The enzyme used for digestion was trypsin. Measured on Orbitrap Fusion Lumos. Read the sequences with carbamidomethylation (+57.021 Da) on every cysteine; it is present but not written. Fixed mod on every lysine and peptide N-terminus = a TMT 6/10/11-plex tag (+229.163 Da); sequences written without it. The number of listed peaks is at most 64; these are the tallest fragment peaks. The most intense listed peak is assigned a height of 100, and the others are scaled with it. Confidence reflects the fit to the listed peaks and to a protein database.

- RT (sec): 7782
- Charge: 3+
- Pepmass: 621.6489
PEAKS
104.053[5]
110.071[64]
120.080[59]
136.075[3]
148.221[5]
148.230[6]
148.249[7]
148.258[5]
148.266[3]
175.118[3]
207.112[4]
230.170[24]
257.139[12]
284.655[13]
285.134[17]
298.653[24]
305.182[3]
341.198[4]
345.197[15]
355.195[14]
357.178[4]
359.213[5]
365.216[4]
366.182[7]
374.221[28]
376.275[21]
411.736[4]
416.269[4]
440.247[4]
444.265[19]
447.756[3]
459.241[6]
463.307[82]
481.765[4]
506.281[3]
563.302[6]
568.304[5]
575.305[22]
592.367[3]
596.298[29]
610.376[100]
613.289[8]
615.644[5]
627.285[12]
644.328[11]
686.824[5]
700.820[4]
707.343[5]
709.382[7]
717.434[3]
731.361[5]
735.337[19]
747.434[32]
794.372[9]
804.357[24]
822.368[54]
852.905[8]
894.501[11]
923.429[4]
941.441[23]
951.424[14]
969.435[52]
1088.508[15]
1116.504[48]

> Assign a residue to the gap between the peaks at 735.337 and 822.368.
Delta = 87.031; match: serine (S) (residue mass 87.032).

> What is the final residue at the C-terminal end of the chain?
The residue is lysine (K).

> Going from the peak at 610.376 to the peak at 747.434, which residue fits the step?
The gap is 137.058, which matches histidine (H), residue mass 137.059.

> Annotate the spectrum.
376.275: y1 +K, 463.307: y2 +S, 610.376: y3 +F, 747.434: y4 +H, 374.221: y4 2+, 894.501: y5 +F, 447.756: y5 2+, 345.197: b1 +D, 444.265: b2 +V, 575.305: b3 +M, 735.337: b4 +C, 822.368: b5 +S, 969.435: b6 +F, 1116.504: b7 +F, 627.285: b8 2+ +H, 700.820: b9 2+ +F, 592.367: y3-H2O, 365.216: y4-H2O 2+, 804.357: b5-H2O, 951.424: b6-H2O, 416.269: a2, 707.343: a4, 794.372: a5, 941.441: a6, 1088.508: a7, 615.644: prec-H2O 3+, 257.139: int(FH-CO), 285.134: int(FH), 104.053: imm. M, 110.071: imm. H, 120.080: imm. F, 230.170: intact tag

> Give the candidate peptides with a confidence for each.
DVMCSFFHFSK
Assignment confidence: 0.99

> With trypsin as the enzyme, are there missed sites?
No.